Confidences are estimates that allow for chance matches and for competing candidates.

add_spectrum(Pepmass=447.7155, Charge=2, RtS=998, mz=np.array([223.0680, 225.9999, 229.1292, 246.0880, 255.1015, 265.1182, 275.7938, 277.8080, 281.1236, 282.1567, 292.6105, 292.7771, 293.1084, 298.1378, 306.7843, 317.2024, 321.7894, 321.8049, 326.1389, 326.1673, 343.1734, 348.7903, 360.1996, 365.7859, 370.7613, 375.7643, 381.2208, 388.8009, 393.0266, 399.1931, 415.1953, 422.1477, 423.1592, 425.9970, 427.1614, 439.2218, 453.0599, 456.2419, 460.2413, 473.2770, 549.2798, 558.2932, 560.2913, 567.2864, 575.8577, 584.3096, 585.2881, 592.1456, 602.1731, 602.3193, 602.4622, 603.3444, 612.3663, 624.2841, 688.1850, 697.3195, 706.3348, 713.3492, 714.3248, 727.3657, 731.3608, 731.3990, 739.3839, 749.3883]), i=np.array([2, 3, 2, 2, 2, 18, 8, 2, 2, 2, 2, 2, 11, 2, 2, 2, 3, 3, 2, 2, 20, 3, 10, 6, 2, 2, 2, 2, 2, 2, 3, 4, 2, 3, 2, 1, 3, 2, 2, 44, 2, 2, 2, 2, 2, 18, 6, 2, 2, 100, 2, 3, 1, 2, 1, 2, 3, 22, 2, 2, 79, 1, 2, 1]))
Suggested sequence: YEIEGQR (tentative); alternatively YEEIGQR (speculative)
The order of two neighbouring residues is in doubt.
Assigned peaks (first sequence): 360.20 [y3] | 602.32 [y5] | 731.36 [y6] | 293.11 [b2] | 343.17 [y3-NH3] | 584.31 [y5-H2O] | 585.29 [y5-NH3] | 713.35 [y6-H2O] | 265.12 [a2]

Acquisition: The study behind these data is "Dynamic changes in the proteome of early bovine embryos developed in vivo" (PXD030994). The sample was taken from Bos taurus. Conditions of this sample: strain: Holstein (donor dams); material: pooled embryos; setting: developed in vivo; time: blastocyst. The proteins were cleaved with trypsin. Spectra from timsTOF Pro.